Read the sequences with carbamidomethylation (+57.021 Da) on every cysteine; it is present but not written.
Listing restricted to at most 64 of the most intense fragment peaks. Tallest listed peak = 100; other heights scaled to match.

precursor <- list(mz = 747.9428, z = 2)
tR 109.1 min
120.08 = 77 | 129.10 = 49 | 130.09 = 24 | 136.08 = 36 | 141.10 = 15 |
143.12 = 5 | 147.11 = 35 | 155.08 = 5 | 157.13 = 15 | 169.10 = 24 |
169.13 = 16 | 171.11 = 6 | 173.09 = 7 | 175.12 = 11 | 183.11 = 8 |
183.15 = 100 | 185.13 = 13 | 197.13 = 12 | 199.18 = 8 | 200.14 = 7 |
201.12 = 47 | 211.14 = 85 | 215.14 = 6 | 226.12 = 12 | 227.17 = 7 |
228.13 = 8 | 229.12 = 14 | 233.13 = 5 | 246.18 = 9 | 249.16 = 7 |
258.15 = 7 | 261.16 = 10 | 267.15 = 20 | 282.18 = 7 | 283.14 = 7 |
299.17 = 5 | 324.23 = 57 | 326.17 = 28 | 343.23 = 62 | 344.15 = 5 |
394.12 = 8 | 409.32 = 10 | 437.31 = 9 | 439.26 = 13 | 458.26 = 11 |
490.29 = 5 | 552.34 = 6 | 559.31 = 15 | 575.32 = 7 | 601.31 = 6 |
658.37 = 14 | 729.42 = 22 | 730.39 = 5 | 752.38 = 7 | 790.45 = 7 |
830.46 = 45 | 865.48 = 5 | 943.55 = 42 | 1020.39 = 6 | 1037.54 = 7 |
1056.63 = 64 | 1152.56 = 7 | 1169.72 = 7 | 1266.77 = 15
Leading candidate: DIPILITAVTDPVK [high]
Modifications: none
Molecular formula: C69H119N15O21
Calculated mass: 1493.8705 Da
Error: +0.4 ppm
Observed mass: 1493.871 Da
Annotation: [(147.11, "y(1) +K"), (246.18, "y(2) +V"), (343.23, "y(3) +P"), (458.26, "y(4) +D"), (559.31, "y(5) +T"), (658.37, "y(6) +V"), (729.42, "y(7) +A"), (830.46, "y(8) +T"), (943.55, "y(9) +I"), (1056.63, "y(10) +L"), (1169.72, "y(11) +I"), (1266.77, "y(12) +P"), (229.12, "b(2) +DI"), (326.17, "b(3) +P"), (439.26, "b(4) +I"), (552.34, "b(5) +L"), (129.10, "y(1)-18"), (130.09, "y(1)-17"), (201.12, "a(2)"), (324.23, "IPI internal"), (437.31, "IPIL internal")]

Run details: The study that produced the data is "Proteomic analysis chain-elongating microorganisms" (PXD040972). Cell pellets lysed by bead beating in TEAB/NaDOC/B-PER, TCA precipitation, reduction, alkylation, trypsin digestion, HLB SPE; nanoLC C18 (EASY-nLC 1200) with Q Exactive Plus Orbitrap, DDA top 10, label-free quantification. Recorded for this sample: organism: Clostridium kluyveri-dominated enrichment culture; material: cell pellet; medium: mineral medium. Enzyme: trypsin. The method of fragmentation was HCD.